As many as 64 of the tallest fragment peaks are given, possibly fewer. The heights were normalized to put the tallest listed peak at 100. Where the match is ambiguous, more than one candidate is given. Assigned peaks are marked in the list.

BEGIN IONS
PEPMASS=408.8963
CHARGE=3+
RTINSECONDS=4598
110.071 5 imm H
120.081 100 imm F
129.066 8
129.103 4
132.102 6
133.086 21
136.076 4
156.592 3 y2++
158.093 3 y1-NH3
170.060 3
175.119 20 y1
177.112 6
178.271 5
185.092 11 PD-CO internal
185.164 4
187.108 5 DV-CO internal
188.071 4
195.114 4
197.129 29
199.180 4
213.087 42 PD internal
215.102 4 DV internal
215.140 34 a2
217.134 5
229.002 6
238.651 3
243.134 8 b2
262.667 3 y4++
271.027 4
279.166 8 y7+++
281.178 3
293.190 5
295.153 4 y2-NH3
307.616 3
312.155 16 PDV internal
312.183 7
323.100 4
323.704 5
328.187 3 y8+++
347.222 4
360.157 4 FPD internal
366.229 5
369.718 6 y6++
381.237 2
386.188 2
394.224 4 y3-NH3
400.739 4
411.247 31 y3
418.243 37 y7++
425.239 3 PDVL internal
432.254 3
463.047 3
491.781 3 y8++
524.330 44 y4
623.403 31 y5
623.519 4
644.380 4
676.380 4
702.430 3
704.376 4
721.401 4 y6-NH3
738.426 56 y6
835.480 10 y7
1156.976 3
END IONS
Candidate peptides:
1) EIFPDVLVHR: 0.99
PTMs: none; Monoisotopic mass: 1223.6663 Da; Intensity explained: 73%; Cleavages seen: 8 of 9; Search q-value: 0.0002; From protein: E3 ubiquitin-protein ligase HERC2 (HERC2, O95714); Organism: Homo sapiens; Observed mass: 1223.667 Da; Order not fixed by the main ion series: E1-I2

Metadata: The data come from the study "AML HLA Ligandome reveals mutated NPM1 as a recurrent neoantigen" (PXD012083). Sample species: Homo sapiens. Keep in mind that nobody digested this sample with a protease before measuring it. Fragmented by HCD.